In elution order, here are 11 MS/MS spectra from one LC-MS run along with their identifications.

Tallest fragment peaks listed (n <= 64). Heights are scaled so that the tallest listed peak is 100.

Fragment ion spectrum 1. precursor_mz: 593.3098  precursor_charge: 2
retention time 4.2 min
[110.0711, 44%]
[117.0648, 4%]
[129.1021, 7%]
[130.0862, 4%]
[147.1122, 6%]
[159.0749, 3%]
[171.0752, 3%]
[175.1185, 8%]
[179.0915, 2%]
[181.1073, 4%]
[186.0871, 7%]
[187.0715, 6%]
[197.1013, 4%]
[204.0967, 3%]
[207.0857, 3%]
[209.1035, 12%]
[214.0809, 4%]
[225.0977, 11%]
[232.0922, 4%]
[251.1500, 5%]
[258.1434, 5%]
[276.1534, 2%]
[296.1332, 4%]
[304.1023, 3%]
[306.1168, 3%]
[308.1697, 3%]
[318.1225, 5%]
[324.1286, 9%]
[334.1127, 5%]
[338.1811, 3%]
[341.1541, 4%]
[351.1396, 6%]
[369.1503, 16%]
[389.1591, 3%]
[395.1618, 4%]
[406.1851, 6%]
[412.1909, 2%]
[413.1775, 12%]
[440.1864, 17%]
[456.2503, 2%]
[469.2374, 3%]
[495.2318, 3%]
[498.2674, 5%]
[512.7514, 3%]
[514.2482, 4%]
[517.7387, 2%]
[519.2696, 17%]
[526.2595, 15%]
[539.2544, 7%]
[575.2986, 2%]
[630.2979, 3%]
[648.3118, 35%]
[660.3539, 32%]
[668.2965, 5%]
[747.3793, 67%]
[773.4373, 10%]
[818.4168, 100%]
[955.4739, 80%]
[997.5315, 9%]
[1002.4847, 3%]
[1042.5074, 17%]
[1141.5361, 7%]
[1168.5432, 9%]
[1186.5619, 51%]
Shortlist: {"STSHLPTSVEK": 0.99}
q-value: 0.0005
Peak identities:
147.1122	y1
276.1534	y2
660.3539	y6
773.4373	y7
997.5315	y9
413.1775	b4
526.2595	b5
129.1021	y1-H2O
130.0862	y1-NH3
258.1434	y2-H2O
171.0752	b2-H2O
395.1618	b4-H2O
498.2674	a5
110.0711	immonium H

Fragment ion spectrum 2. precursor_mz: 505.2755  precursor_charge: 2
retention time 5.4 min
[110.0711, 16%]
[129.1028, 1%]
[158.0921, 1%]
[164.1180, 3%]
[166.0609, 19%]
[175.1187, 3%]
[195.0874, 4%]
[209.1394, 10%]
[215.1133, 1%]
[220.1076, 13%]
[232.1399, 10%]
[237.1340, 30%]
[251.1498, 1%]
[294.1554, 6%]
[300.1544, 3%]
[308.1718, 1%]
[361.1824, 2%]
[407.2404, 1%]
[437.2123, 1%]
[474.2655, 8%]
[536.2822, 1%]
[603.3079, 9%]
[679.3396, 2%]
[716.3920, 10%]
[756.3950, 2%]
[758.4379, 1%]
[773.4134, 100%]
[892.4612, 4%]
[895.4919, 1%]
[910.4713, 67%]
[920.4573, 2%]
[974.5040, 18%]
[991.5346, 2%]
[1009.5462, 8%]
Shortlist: {"VHGLEIEGR": 0.99}
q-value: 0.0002
Peak identities:
175.1187	y1
232.1399	y2
361.1824	y3
474.2655	y4
603.3079	y5
716.3920	y6
773.4134	y7
910.4713	y8
237.1340	b2
294.1554	b3
407.2404	b4
536.2822	b5
158.0921	y1-NH3
215.1133	y2-NH3
892.4612	y8-H2O
209.1394	a2
1009.5462	parent
195.0874	internal HG
300.1544	internal GLE
308.1718	internal HGL
437.2123	internal HGLE
110.0711	immonium H

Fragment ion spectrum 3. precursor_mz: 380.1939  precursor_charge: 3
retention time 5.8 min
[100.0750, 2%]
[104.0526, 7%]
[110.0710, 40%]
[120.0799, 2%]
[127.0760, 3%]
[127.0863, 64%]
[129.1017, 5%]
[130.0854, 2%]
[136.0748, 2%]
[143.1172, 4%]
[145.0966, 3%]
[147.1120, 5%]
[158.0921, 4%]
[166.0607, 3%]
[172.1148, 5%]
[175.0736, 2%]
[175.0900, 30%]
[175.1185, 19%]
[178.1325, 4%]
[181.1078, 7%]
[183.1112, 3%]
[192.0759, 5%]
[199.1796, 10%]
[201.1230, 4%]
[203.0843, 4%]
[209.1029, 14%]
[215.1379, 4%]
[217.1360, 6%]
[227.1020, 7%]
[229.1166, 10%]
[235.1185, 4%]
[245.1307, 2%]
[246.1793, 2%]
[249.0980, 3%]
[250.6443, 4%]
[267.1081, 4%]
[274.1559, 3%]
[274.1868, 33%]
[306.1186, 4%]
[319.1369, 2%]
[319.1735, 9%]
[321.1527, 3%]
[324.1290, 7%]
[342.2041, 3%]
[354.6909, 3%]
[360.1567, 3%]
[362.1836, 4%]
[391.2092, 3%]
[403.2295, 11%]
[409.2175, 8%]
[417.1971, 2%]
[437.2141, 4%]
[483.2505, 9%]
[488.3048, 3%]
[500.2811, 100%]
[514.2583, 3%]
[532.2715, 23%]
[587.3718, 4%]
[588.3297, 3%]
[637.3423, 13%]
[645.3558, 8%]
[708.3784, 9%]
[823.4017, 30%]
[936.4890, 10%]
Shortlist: {"AMLDAHPEVR": 0.98}
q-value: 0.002
Peak identities:
175.1185	y1
274.1868	y2
403.2295	y3
500.2811	y4
250.6443	y4²⁺
637.3423	y5
319.1735	y5²⁺
708.3784	y6
354.6909	y6²⁺
823.4017	y7
936.4890	y8
203.0843	b2
158.0921	y1-NH3
483.2505	y4-NH3
175.0900	a2
181.1078	internal AH-CO
201.1230	internal LD-CO
209.1029	internal AH
217.1360	internal ML-CO
227.1020	internal PE
229.1166	internal LD
235.1185	internal HP
245.1307	internal ML
324.1290	internal DAH
360.1567	internal MLD
437.2141	internal LDAH
104.0526	immonium M
110.0710	immonium H

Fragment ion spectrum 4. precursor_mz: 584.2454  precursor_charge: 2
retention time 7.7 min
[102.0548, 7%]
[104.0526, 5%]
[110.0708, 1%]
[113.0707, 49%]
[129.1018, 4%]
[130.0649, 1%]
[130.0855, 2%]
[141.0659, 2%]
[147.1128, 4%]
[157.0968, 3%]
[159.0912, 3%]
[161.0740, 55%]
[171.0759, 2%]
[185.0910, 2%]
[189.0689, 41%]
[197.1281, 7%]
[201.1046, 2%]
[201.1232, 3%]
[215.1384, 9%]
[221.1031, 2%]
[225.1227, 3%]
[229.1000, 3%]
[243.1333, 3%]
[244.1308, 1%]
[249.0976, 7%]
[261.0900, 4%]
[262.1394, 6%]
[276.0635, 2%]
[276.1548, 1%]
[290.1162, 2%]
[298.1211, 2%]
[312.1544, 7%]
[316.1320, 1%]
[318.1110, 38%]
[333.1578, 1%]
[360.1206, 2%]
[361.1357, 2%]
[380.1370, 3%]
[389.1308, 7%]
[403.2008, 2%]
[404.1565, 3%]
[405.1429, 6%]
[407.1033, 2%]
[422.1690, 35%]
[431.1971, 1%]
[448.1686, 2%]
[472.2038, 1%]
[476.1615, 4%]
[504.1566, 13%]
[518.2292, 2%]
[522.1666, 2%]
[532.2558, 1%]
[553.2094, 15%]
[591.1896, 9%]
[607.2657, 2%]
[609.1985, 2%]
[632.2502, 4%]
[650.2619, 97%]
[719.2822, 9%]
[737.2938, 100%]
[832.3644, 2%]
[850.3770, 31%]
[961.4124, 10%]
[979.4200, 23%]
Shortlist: {"GMEISPMC(cam)DK": 0.99}
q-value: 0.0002
Peak identities:
147.1128	y1
262.1394	y2
422.1690	y3
553.2094	y4
650.2619	y5
737.2938	y6
850.3770	y7
979.4200	y8
189.0689	b2
318.1110	b3
431.1971	b4
518.2292	b5
129.1018	y1-H2O
130.0855	y1-NH3
244.1308	y2-H2O
404.1565	y3-H2O
405.1429	y3-NH3
632.2502	y5-H2O
719.2822	y6-H2O
832.3644	y7-H2O
961.4124	y8-H2O
161.0740	a2
290.1162	a3
403.2008	a4
157.0968	internal SP-CO
185.0910	internal SP
201.1046	internal PM-CO
201.1232	internal IS
215.1384	internal EI-CO
225.1227	internal EI-H2O
229.1000	internal PM
243.1333	internal EI
261.0900	internal ME
276.0635	internal C(cam)D
298.1211	internal SPM-H2O
316.1320	internal SPM
389.1308	internal PMC(cam)
407.1033	internal MC(cam)D
476.1615	internal SPMC(cam)
504.1566	internal PMC(cam)D
102.0548	immonium E
104.0526	immonium M

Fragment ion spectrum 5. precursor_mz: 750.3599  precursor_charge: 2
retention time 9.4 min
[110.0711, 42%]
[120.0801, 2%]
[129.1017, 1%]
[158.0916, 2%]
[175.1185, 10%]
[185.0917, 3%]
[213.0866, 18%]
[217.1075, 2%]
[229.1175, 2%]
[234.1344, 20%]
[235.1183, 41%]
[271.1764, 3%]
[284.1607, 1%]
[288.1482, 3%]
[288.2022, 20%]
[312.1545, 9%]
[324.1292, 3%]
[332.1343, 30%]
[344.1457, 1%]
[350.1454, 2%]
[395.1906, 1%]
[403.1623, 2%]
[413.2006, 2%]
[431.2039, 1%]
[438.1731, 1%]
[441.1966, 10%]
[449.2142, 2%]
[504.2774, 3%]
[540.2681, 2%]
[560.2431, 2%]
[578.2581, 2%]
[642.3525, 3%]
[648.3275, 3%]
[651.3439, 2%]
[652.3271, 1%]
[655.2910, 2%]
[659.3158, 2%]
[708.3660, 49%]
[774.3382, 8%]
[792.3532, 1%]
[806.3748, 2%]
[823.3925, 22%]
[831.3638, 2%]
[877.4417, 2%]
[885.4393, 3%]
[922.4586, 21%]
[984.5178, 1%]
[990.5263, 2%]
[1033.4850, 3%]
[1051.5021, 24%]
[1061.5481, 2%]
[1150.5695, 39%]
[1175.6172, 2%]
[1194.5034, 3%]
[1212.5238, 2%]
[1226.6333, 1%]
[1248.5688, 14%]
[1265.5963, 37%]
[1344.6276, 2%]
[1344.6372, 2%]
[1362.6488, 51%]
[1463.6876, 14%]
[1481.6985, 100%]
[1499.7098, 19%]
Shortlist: {"HPDVEVDGFSELR": 0.99}
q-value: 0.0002
Peak identities:
175.1185	y1
288.2022	y2
504.2774	y4
651.3439	y5
708.3660	y6
823.3925	y7
922.4586	y8
1051.5021	y9
1150.5695	y10
1265.5963	y11
1362.6488	y12
235.1183	b2
350.1454	b3
449.2142	b4
578.2581	b5
792.3532	b7
1212.5238	b11
158.0916	y1-NH3
271.1764	y2-NH3
1033.4850	y9-H2O
1248.5688	y11-NH3
1344.6372	y12-H2O
217.1075	b2-H2O
332.1343	b3-H2O
431.2039	b4-H2O
560.2431	b5-H2O
659.3158	b6-H2O
774.3382	b7-H2O
831.3638	b8-H2O
1194.5034	b11-H2O
1499.7098	parent
185.0917	internal PD-CO
213.0866	internal PD
229.1175	internal VE
312.1545	internal PDV
344.1457	internal DVE
441.1966	internal PDVE
540.2681	internal PDVEV
655.2910	internal PDVEVD
110.0711	immonium H
120.0801	immonium F

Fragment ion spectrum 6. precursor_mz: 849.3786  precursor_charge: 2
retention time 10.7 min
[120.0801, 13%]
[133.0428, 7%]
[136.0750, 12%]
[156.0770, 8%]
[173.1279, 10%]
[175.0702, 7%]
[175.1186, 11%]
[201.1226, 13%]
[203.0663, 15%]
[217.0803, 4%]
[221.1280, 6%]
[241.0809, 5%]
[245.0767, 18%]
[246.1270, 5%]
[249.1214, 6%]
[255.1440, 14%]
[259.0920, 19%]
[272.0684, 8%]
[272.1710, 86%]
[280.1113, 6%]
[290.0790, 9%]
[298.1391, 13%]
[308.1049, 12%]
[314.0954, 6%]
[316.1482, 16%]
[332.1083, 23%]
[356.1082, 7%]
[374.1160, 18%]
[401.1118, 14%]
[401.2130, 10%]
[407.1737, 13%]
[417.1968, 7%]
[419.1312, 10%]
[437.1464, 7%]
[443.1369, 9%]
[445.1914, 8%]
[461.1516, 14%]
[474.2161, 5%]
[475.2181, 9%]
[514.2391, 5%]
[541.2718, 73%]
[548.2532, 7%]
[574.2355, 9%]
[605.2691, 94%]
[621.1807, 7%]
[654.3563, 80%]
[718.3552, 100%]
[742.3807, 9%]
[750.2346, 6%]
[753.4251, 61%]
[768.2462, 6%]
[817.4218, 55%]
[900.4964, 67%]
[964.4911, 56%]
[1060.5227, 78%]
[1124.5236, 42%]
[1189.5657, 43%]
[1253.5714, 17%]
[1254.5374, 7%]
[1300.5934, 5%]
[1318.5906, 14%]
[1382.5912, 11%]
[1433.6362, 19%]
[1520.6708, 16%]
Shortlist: {"ISDEEC(cam)FVLGM(ox)EPR": 0.99}
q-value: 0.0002
Peak identities:
175.1186	y1
272.1710	y2
401.2130	y3
548.2532	y4
605.2691	y5
718.3552	y6
817.4218	y7
964.4911	y8
1124.5236	y9
1253.5714	y10
1382.5912	y11
201.1226	b2
316.1482	b3
445.1914	b4
574.2355	b5
255.1440	y2-NH3
541.2718	y5-CH4SO
654.3563	y6-CH4SO
753.4251	y7-CH4SO
900.4964	y8-CH4SO
1060.5227	y9-CH4SO
1189.5657	y10-CH4SO
1433.6362	y12-CH4SO
1520.6708	y13-CH4SO
298.1391	b3-H2O
173.1279	a2
417.1968	a4
175.0702	internal SD-CO
203.0663	internal SD
217.0803	internal DE-CO
241.0809	internal EE-H2O
245.0767	internal DE
259.0920	internal EE
272.0684	internal EC(cam)-H2O
280.1113	internal C(cam)F-CO
290.0790	internal EC(cam)
308.1049	internal C(cam)F
314.0954	internal SDE-H2O
332.1083	internal SDE
356.1082	internal DEE-H2O
374.1160	internal DEE
407.1737	internal C(cam)FV
437.1464	internal EC(cam)F
461.1516	internal SDEE
120.0801	immonium F
133.0428	immonium C(cam)

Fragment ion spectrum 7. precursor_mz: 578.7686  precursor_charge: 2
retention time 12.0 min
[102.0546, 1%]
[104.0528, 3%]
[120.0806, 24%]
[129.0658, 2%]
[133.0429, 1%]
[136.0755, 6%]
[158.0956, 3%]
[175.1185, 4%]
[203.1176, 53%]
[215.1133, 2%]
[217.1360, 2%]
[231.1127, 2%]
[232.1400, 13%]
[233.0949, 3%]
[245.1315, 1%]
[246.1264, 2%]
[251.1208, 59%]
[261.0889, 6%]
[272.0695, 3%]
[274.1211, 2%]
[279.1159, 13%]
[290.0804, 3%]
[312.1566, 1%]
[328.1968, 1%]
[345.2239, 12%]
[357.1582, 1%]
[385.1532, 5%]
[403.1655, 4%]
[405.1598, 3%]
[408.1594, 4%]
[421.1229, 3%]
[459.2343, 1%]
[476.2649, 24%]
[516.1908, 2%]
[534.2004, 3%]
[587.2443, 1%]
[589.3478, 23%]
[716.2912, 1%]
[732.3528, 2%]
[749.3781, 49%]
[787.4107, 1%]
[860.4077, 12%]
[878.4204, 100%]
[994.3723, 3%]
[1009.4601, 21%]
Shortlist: {"FMEC(cam)LMIGR": 0.99}
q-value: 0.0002
Peak identities:
175.1185	y1
232.1400	y2
345.2239	y3
476.2649	y4
589.3478	y5
749.3781	y6
878.4204	y7
1009.4601	y8
279.1159	b2
408.1594	b3
215.1133	y2-NH3
328.1968	y3-NH3
459.2343	y4-NH3
732.3528	y6-NH3
860.4077	y7-H2O
251.1208	a2
217.1360	internal LM-CO
233.0949	internal ME-CO
245.1315	internal LM
246.1264	internal C(cam)L-CO
261.0889	internal ME
272.0695	internal EC(cam)-H2O
274.1211	internal C(cam)L
290.0804	internal EC(cam)
385.1532	internal EC(cam)L-H2O
403.1655	internal EC(cam)L
405.1598	internal C(cam)LM
421.1229	internal MEC(cam)
534.2004	internal MEC(cam)L
102.0546	immonium E
104.0528	immonium M
120.0806	immonium F
133.0429	immonium C(cam)

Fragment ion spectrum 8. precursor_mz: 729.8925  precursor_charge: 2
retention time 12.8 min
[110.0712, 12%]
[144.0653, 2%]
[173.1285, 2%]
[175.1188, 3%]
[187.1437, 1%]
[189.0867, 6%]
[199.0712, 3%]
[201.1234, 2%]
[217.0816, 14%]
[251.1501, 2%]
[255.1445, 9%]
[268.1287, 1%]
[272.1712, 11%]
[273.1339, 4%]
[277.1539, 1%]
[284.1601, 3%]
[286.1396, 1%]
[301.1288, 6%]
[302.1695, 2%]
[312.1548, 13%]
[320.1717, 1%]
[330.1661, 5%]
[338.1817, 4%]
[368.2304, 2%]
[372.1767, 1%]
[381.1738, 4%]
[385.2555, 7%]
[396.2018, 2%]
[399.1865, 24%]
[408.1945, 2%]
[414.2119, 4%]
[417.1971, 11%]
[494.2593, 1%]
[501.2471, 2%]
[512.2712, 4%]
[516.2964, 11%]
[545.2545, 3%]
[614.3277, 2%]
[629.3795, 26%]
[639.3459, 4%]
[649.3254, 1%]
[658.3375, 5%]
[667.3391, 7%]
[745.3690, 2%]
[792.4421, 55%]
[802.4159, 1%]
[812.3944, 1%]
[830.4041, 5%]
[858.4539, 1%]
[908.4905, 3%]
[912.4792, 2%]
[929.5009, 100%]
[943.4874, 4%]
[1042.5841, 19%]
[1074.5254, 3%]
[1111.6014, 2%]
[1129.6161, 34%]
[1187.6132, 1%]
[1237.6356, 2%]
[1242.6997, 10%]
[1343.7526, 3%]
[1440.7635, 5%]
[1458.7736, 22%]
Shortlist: {"DTLSIHYLMLPR": 0.99}
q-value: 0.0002
Peak identities:
175.1188	y1
272.1712	y2
385.2555	y3
516.2964	y4
629.3795	y5
792.4421	y6
929.5009	y7
1042.5841	y8
1129.6161	y9
1242.6997	y10
1343.7526	y11
217.0816	b2
330.1661	b3
417.1971	b4
667.3391	b6
830.4041	b7
943.4874	b8
1074.5254	b9
1187.6132	b10
255.1445	y2-NH3
368.2304	y3-NH3
912.4792	y7-NH3
1111.6014	y9-H2O
199.0712	b2-H2O
312.1548	b3-H2O
399.1865	b4-H2O
512.2712	b5-H2O
649.3254	b6-H2O
812.3944	b7-H2O
189.0867	a2
302.1695	a3
639.3459	a6
1458.7736	parent
173.1285	internal LS-CO
201.1234	internal LS
251.1501	internal IH
273.1339	internal HY-CO
277.1539	internal YL
301.1288	internal HY
320.1717	internal SIH-H2O
338.1817	internal SIH
408.1945	internal YLM
414.2119	internal IHY
501.2471	internal SIHY
545.2545	internal HYLM
110.0712	immonium H

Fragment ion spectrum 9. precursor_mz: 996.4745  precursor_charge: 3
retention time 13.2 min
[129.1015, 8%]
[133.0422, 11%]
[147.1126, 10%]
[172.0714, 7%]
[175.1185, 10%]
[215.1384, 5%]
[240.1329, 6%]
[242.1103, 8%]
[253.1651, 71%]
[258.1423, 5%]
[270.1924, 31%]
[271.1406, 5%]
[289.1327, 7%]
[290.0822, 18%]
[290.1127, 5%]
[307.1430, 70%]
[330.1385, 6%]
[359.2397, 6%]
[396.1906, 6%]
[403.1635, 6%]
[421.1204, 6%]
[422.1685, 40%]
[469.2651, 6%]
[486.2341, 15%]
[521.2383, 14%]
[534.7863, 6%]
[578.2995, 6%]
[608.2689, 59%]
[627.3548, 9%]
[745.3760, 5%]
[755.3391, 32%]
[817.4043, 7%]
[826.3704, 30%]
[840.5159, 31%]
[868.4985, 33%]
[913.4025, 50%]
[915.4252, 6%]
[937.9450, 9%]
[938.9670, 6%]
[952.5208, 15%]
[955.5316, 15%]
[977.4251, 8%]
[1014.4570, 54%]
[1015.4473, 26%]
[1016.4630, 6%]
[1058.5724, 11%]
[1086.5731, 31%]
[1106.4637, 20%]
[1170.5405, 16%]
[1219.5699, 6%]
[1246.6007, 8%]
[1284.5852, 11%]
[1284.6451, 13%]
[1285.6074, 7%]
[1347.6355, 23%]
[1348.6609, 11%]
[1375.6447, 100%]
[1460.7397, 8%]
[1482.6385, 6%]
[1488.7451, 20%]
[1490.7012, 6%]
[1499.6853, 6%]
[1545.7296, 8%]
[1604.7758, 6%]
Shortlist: {"LRPPYQISMC(cam)ELGSANGVTSAFSVDC(cam)K": 0.99}
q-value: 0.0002
Peak identities:
147.1126	y1
307.1430	y2
422.1685	y3
521.2383	y4
608.2689	y5
755.3391	y6
826.3704	y7
913.4025	y8
1014.4570	y9
1170.5405	y11
1284.5852	y12
1499.6853	y15
270.1924	b2
627.3548	b5
868.4985	b7
955.5316	b8
1086.5731	b9
1246.6007	b10
1375.6447	b11
1488.7451	b12
1545.7296	b13
937.9450	b17²⁺
129.1015	y1-H2O
289.1327	y2-H2O
290.1127	y2-NH3
1482.6385	y15-NH3
253.1651	b2-NH3
175.1185	b3-H2O²⁺
469.2651	b8-H2O²⁺
534.7863	b9-H2O²⁺
1058.5724	a9
1460.7397	a12
172.0714	internal NG
240.1329	internal LGS-H2O
258.1423	internal LGS
271.1406	internal NGV
290.0822	internal C(cam)E
330.1385	internal GSAN
403.1635	internal C(cam)EL
421.1204	internal MC(cam)E
486.2341	internal PPYQ
133.0422	immonium C(cam)

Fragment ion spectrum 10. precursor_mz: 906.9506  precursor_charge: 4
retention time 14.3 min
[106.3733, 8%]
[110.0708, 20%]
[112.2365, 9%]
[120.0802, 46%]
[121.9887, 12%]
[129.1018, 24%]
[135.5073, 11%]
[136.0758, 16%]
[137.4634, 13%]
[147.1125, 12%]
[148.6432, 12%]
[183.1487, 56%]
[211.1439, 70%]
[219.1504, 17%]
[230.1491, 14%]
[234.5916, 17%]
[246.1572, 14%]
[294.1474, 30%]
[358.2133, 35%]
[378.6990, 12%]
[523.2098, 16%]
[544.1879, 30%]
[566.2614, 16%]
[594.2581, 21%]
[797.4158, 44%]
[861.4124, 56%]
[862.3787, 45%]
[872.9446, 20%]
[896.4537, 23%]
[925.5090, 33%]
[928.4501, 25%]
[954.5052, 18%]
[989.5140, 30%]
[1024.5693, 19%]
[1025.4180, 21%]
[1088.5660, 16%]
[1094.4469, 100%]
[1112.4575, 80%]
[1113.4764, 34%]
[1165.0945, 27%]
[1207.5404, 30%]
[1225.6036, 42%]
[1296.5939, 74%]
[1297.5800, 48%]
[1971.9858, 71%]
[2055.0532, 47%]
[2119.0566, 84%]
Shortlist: {"SDLFFHDYSIAPLFVQENYIHVKPVAAGGDM(ox)K": 0.90}
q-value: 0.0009
Peak identities:
147.1125	y1
294.1474	y2
523.2098	y5
594.2581	y6
861.4124	y9
989.5140	y10
1088.5660	y11
872.9446	y16²⁺
1971.9858	y18
2119.0566	y19
1165.0945	y21²⁺
862.3787	b7
1025.4180	b8
1112.4575	b9
1296.5939	b11
129.1018	y1-H2O
230.1491	y2-CH4SO
797.4158	y9-CH4SO
925.5090	y10-CH4SO
1024.5693	y11-CH4SO
928.4501	y17-NH3²⁺
2055.0532	y19-CH4SO
1094.4469	b9-H2O
1207.5404	b10-H2O
183.1487	internal PL-CO
211.1439	internal PL
358.2133	internal PLF
110.0708	immonium H
120.0802	immonium F
136.0758	immonium Y

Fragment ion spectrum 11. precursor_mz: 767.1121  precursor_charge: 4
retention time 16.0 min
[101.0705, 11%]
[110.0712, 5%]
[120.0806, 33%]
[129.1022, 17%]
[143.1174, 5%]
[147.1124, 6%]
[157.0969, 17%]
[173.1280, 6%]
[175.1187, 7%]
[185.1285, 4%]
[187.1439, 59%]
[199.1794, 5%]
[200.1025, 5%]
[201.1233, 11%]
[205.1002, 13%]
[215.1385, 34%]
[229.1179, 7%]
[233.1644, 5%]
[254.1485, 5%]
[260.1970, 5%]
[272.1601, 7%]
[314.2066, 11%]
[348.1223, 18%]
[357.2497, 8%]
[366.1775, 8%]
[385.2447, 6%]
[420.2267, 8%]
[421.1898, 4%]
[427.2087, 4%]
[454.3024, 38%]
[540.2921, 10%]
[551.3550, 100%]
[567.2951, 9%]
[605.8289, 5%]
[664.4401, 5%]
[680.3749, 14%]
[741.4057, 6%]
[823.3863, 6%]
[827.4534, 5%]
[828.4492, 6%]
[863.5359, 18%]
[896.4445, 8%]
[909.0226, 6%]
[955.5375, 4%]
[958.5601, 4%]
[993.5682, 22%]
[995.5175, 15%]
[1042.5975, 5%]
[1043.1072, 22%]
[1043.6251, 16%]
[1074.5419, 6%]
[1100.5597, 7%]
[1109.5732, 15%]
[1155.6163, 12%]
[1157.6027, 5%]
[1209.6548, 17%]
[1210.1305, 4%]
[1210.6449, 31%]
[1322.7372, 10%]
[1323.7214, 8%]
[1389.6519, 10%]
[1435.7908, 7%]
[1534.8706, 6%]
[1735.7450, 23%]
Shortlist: {"VEHLGDLLSHC(cam)QEC(cam)GLAGDFFIFC(cam)LK": 0.90}
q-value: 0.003
Peak identities:
147.1124	y1
260.1970	y2
420.2267	y3
567.2951	y4
680.3749	y5
827.4534	y6
229.1179	b2
366.1775	b3
1389.6519	b12
1735.7450	b15
129.1022	y1-H2O
201.1233	a2
101.0705	immonium Q
110.0712	immonium H
120.0806	immonium F

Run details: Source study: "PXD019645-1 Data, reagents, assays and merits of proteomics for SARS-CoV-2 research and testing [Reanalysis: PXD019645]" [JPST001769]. Proteolysis: trypsin. Instrument = Orbitrap Fusion Lumos.